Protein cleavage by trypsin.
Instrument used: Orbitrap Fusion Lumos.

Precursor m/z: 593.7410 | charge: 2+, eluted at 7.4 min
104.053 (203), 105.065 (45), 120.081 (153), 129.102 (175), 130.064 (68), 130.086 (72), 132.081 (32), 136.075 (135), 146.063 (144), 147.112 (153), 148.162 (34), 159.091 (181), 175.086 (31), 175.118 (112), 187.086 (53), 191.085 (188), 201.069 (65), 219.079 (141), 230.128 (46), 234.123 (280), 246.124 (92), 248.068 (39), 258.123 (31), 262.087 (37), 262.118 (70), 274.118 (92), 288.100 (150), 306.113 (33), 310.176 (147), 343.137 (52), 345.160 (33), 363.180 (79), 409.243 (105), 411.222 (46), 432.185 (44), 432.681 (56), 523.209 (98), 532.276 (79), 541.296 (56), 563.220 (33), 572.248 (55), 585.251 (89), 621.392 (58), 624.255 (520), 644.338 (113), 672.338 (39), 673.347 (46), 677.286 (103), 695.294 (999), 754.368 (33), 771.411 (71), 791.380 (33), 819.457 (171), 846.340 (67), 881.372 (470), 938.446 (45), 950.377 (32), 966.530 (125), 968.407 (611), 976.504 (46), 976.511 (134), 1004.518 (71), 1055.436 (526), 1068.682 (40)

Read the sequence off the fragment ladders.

The 2+ precursor at m/z 593.7410 corresponds to a neutral mass of 1185.467 Da.

y ladder, read from the C-terminal end, beginning with water plus a proton (19.018):
y1 175.118: +156.100 = R
y3 363.180: +188.062 = possibly G + M, or S + T (order not shown)
y4 523.209: +160.029 = C(+57.02)
y5 624.255: +101.046 = T
y6 695.294: +71.039 = A
y7 881.372: +186.078 = W
y8 968.407: +87.035 = S
y9 1055.436: +87.029 = S
Final y -> MH+: 131.04 = M

b ions, from the N-terminus, starting at a proton (1.007):
b2 219.079: +218.072 = possibly A + M(+15.99), or M + S (order not shown)
b3 306.113: +87.034 = S

That gives MSSWATC[Carbamidomethyl]{188.062}R; these steps do not settle the rest.

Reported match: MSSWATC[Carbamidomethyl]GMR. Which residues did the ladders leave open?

188.062 = GM (calculated 188.062)
The whole peptide comes to 1185.473 Da, against 1185.467 measured.

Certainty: very high, 99%
Marked peaks: 175.118 -> y1, 363.180 -> y3, 523.209 -> y4, 624.255 -> y5, 695.294 -> y6, 881.372 -> y7, 968.407 -> y8, 1055.436 -> y9, 219.079 -> b2, 306.113 -> b3, 677.286 -> y6-H2O, 432.185 -> y7-H2O(2+), 432.681 -> y7-NH3(2+), 201.069 -> b2-H2O, 288.100 -> b3-H2O, 191.085 -> a2, 230.128 -> int(WA-CO), 246.124 -> int(SW-CO), 258.123 -> int(WA), 262.087 -> int(TC[Carbamidomethyl]), 274.118 -> int(SW), 104.053 -> imm(M), 159.091 -> imm(W)